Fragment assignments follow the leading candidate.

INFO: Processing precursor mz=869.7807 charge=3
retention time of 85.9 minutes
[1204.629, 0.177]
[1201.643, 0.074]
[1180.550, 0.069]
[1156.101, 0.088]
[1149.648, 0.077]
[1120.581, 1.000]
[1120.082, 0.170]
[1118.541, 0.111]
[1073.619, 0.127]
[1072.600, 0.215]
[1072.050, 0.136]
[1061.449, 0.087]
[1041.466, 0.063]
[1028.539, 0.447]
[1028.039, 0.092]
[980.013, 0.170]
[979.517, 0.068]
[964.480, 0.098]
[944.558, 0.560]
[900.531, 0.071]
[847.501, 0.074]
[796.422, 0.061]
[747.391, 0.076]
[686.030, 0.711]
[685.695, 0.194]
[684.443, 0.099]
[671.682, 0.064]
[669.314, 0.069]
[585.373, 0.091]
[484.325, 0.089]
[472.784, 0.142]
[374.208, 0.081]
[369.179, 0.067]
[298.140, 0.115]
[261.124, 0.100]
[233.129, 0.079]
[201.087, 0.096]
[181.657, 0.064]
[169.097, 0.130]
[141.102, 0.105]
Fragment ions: 484.325 y4 | 585.373 y5 +T | 684.443 y6 +V | 847.501 y7 +Y | 944.558 y8 +P | 472.784 y8++ | 747.391 y15++ | 979.517 y20++ | 1028.039 y21++ +P | 1120.082 y23++ +PS | 201.087 b2 +AE | 298.140 b3 +P | 369.179 b4 +A
Candidates, best first: {"AEPAPSPPAAQPAGAAEGAPYVTPLVR, carrying a sodium ion in place of a proton (+21.982 Da) at an undetermined site": "40%", "something unlisted": "60%"}
Neutral mass: 2606.320 Da

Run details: The sample derives from Mycobacterium tuberculosis H37Rv. The digestion used trypsin. Spectra from Orbitrap Eclipse.